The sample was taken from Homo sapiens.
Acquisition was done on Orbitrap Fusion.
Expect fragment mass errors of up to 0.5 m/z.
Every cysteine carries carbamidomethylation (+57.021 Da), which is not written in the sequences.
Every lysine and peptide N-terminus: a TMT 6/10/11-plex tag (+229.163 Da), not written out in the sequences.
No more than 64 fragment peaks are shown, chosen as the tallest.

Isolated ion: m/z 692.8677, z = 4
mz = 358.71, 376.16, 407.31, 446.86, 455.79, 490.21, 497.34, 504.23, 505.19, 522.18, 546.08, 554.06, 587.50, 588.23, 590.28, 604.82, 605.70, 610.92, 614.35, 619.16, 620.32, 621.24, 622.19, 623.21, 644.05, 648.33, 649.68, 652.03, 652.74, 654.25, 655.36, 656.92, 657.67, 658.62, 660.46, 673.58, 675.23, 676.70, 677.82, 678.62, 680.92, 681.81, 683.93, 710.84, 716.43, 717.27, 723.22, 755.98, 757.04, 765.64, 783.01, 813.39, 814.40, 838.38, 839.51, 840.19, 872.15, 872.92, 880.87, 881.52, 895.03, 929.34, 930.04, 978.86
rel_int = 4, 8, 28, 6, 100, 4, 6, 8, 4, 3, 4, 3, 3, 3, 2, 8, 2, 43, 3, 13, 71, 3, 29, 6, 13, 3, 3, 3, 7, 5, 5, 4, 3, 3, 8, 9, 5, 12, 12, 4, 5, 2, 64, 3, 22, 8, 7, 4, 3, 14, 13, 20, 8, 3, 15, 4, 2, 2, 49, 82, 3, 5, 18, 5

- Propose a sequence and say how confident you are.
  NYDPYKPLDIT(ph)PPPDQK (secure, 99%)

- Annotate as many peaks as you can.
  y1	376.16
y2	504.23
y3	619.16
y5	813.39
y5^2	407.31
y6^2	455.79
y9^2	660.46
y11^2	765.64
b3	622.19
b6^2	620.32
b9^2	783.01
b10^2	839.51
b11^2	930.04
y12-H3PO4^2	895.03
b11-H3PO4^2	880.87
y13^3 or y14-H3PO4^3	683.93
y2 iso1	505.19
b3 iso1	623.21
y5 iso1	814.40